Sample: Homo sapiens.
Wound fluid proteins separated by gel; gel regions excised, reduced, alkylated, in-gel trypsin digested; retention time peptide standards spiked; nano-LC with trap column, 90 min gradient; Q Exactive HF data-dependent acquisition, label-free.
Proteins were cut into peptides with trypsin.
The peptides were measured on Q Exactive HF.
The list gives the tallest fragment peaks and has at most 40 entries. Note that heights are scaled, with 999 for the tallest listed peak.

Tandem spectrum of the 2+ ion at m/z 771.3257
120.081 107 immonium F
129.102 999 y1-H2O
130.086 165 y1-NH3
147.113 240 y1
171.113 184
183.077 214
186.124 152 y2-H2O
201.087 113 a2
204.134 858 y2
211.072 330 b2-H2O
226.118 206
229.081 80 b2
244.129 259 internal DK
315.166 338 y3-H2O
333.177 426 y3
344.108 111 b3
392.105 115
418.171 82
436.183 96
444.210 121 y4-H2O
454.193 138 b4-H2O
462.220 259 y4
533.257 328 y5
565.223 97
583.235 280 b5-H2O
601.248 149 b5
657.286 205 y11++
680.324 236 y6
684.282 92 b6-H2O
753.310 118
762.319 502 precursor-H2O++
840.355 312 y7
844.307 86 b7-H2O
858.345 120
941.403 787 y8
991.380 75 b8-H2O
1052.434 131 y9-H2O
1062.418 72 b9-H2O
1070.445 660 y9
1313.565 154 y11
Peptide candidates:
  [Acetyl]-ADDKETC[Carbamidomethyl]FAEEGK (90%)
PTMs: acetylation on the N-terminus and carbamidomethylation on C7
Molecular formula: C63H96N16O27S
Calculated monoisotopic mass: 1540.6352 Da
Precursor mass error: +1.1 ppm
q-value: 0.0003
Protein match: Albumin (ALB, P02768)
Residues: 585-597
Precursor neutral mass: 1540.637 Da
Order not fixed by the main ion series: A1-D2